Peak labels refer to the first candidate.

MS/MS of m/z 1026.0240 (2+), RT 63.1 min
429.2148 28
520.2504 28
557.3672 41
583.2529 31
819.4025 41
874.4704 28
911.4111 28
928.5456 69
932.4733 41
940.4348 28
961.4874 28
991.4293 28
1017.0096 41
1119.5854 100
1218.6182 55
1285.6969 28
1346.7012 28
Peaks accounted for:
mz,ion
557.3672,y5
874.4704,y8 +AMD
1346.7012,y13
932.4733,b8
1017.0096,prec-H2O^2+
Candidate: AIDIYEQVGTSAMDSPLLK
Match probability: 90%
Chemical formula: C90H147N21O31S | Bonds covered: 4 of 18 | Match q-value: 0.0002 | Protein: Alpha-soluble NSF attachment protein (Napa, Q9DB05)

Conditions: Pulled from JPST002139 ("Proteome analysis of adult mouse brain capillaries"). Source species: Mus musculus. Brain capillary fractions isolated from single mouse brains and whole brain lysates; trypsin digestion with phase transfer surfactant; nanoLC on TripleTOF, information-dependent acquisition (IDA) and DIA/SWATH for quantification. Sample details: time: adult. enzyme=trypsin. Spectra were acquired on TripleTOF 5600.